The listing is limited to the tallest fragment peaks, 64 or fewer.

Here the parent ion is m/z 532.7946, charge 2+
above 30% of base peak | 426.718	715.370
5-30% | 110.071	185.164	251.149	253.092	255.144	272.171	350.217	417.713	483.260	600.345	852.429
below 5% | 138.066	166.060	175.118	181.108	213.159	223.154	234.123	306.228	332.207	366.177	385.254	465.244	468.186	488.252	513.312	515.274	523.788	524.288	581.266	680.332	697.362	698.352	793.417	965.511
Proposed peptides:
1. VLHDSQIPR (confident)
Modified residues: none
Precursor error: -2.6 ppm
Explained intensity: 95%
From protein: Zinc finger protein 76 (ZNF76, P36508)
Residues: 145-153
Observed mass: 1063.575 Da
Order taken from the database: none
Fragment annotation: {"426.72": "y7²⁺", "715.37": "y6", "600.35": "y5", "852.43": "y7", "110.07": "imm. H", "483.26": "y8²⁺", "185.16": "a2", "253.09": "internal-HD", "350.22": "b3", "272.17": "y2", "417.71": "y7-H2O²⁺", "255.14": "y2-NH3", "251.15": "internal-LH", "213.16": "b2", "513.31": "y4", "385.25": "y3", "465.24": "b4", "332.21": "b3-H2O", "680.33": "b6", "793.42": "b7", "175.12": "y1", "965.51": "y8", "366.18": "internal-LHD", "523.79": "precursor-H2O²⁺", "697.36": "y6-H2O", "223.15": "internal-LH-CO"}

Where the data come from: Source species: Homo sapiens. The proteins had been digested by trypsin. Tandem mass spectra were obtained by HCD.